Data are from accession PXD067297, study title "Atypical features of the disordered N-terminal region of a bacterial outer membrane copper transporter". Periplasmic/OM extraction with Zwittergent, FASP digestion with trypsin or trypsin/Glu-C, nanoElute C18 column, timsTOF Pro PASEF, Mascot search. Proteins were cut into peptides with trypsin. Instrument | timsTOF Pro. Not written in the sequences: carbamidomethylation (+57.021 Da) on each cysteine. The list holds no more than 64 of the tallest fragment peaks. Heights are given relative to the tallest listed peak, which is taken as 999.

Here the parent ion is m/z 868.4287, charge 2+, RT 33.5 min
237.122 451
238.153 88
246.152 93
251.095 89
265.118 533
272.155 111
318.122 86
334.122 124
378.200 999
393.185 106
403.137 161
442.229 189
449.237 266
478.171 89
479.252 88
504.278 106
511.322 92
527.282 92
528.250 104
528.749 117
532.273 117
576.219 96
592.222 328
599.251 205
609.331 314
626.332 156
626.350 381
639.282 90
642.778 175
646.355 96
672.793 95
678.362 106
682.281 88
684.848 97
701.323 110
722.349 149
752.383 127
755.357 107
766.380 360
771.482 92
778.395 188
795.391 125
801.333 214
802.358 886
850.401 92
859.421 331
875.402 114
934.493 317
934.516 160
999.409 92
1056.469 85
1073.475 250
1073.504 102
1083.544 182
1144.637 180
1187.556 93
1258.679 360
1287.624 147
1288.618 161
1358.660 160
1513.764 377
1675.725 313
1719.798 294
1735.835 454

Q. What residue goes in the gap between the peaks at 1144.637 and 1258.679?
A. That is a gap of 114.042, so it matches asparagine (N) (residue mass 114.043).

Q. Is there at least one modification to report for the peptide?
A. No, there is none to report.

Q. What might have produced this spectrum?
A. TYLATLDRPLNGSEGE
Estimated probability: 0.99

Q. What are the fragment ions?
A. 237.122 a(2), 265.118 b(2), 334.122 y(3), 378.200 b(3), 449.237 b(4), 478.171 y(5), 528.250 y(10)-H2O(2+), 528.749 y(10)-H2O(2+) isotope, 532.273 b(5)-H2O, 592.222 y(6), 766.380 b(14)(2+), 778.395 b(7), 802.358 y(8), 859.421 precursor-H2O(2+), 934.493 b(8), 1056.469 y(10)-NH3, 1073.475 y(10), 1144.637 b(10), 1258.679 b(11), 1287.624 y(12), 1288.618 y(12) isotope, 1358.660 y(13), 1513.764 b(14)-H2O, 1735.835 precursor

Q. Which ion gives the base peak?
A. The peak at m/z 378.200 is the ion b(3), which here means the first 3 residues (TYL), charge 1+.

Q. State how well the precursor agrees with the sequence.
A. +0.2 ppm, based on a calculated m/z of 868.4285.

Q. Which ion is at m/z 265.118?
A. Peak m/z 265.118 -> b(2): the first 2 residues (TY), charge 1+.

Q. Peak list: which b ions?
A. b2, b3, b4, b7, b8, b10, b11 and b14.